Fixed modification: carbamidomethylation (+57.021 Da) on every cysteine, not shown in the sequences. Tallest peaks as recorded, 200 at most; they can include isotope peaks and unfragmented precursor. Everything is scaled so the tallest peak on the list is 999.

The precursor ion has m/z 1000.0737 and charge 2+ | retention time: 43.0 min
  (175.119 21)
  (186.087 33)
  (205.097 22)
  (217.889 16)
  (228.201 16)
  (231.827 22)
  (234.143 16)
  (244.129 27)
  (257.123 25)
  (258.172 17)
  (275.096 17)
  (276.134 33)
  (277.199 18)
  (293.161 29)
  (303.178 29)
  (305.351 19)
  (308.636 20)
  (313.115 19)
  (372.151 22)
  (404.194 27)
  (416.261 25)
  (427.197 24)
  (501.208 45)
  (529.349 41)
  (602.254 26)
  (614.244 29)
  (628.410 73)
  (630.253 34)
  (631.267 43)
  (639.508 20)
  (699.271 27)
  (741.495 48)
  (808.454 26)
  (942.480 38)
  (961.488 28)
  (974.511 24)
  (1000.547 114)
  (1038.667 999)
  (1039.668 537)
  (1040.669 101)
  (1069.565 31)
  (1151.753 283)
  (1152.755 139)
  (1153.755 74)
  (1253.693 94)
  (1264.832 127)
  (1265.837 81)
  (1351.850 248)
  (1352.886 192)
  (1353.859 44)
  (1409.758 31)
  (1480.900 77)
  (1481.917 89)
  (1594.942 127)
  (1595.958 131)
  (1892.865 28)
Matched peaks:
175.119,y1
205.097,b2
257.123,int GAQ
276.134,b3
303.178,y2
372.151,int QNE
404.194,b4
416.261,y3
501.208,b5-17
529.349,y4
628.410,y5
630.253,b6-17
741.495,y6
942.480,b9-18
1038.667,y9
1039.668,y9 M+1
1040.669,y9 M+2
1151.753,y10
1152.755,y10 M+1
1153.755,y10 M+2
1264.832,y11
1265.837,y11 M+1
1351.850,y12
1480.900,y13
1594.942,y14
1595.958,y14 M+1
Proposed sequence: FGAQNESLLPSILVLLQR picked at isotope +1
Chance of being right: 0.90
Close rivals: none
Calculated mass: 1997.1310 Da
Backbone bonds with an ion: 14 of 17
Source protein: Coatomer subunit gamma-2 (COPG2, Q9UBF2)
Organism: Homo sapiens
Neutral mass: 1998.133 Da (M+1 peak)
Residues whose order the peaks leave open: F1-G2, P10-I12

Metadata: The material is from Homo sapiens. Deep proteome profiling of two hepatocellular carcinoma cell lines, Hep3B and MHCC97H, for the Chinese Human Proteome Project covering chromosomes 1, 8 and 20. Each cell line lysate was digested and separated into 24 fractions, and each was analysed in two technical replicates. Sample details: run type: fraction series; strain: MHCC97H; material: cells; health: hepatocellular carcinoma; method: Q Exactive, data-dependent LC-MS/MS; fraction: fraction 21. Ion dissociation was performed by HCD.